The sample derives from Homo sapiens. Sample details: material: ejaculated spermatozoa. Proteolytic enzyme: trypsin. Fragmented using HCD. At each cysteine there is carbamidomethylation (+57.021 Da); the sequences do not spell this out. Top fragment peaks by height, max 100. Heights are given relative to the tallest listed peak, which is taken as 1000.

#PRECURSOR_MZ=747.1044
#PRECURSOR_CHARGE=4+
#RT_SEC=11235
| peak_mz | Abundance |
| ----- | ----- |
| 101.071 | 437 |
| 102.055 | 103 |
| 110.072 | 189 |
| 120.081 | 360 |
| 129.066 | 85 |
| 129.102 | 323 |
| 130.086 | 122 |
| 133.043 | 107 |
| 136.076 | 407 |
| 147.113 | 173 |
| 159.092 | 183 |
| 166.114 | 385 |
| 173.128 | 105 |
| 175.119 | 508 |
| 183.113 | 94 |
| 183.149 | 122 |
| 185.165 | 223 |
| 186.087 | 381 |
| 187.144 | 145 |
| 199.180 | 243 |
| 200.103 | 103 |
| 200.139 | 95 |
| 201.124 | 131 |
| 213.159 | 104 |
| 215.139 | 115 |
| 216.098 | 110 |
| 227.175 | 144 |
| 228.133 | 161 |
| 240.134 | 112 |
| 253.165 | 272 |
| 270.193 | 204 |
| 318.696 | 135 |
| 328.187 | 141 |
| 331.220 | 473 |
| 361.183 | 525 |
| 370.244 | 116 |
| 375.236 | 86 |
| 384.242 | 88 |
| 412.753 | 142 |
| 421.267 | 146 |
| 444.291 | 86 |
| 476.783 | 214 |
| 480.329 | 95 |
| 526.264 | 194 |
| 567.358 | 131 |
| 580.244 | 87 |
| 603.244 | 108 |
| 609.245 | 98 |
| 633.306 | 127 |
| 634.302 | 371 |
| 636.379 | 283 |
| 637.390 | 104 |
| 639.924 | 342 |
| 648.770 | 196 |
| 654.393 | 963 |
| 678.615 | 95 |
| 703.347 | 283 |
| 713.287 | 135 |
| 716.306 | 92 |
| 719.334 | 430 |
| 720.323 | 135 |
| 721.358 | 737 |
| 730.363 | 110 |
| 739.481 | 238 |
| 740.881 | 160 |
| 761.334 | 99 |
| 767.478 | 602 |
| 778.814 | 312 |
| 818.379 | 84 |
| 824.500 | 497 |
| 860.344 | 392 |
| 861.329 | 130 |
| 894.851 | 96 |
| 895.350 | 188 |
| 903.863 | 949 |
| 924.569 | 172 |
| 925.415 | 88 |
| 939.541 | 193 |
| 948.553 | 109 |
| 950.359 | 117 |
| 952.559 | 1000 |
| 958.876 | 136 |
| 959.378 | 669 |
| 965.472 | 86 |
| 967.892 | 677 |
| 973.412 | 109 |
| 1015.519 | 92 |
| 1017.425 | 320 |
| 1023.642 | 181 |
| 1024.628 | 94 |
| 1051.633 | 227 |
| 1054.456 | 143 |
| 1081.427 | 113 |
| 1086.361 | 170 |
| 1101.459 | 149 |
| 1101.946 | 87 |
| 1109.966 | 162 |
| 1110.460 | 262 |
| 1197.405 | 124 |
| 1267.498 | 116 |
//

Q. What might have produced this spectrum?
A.
1. IRPISSIGQVQSYMEHYCN(deam)SSTDRR: 99%

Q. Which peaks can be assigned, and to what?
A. 952.559 (b9); 654.393 (b6); 903.863 (y14++); 721.358 (y6); 967.892 (y15++); 959.378 (y15-NH3++); 767.478 (b7); 361.183 (y6++); 175.119 (y1); 824.500 (b8); 331.220 (y2); 101.071 (imm Q); 136.076 (imm Y); 860.344 (y13++); 166.114 (y2++); 186.087 (internal-GQ); 1017.425 (y16++); 778.814 (y12++); 703.347 (y6-H2O); 636.379 (b6-H2O); 253.165 (b2-NH3); 1110.460 (y18++ M+1); 739.481 (a7); 1051.633 (b10); 476.783 (b9++); 270.193 (b2); 648.770 (y10++); 110.072 (imm H); 895.350 (y14-NH3++); 1109.966 (y18++); 228.133 (internal-QV); 1101.459 (y18-NH3++); 412.753 (b8++); 318.696 (b6-H2O++); 713.287 (y11++); 567.358 (b5); 201.124 (internal-IS); 216.098 (internal-QS); 133.043 (imm C(cam)); 173.128 (internal-IS-CO); 102.055 (imm E); 894.851 (y14-H2O++); 678.615 (y16+++); 200.139 (internal-QV-CO); 480.329 (b4); 183.113 (internal-IS-H2O); 384.242 (b7++); 580.244 (y9++); 375.236 (b7-H2O++); 818.379 (y7-H2O)

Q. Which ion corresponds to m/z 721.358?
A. The peak at m/z 721.358 belongs to y6, i.e. the last 6 residues (SSTDRR), charge 1+.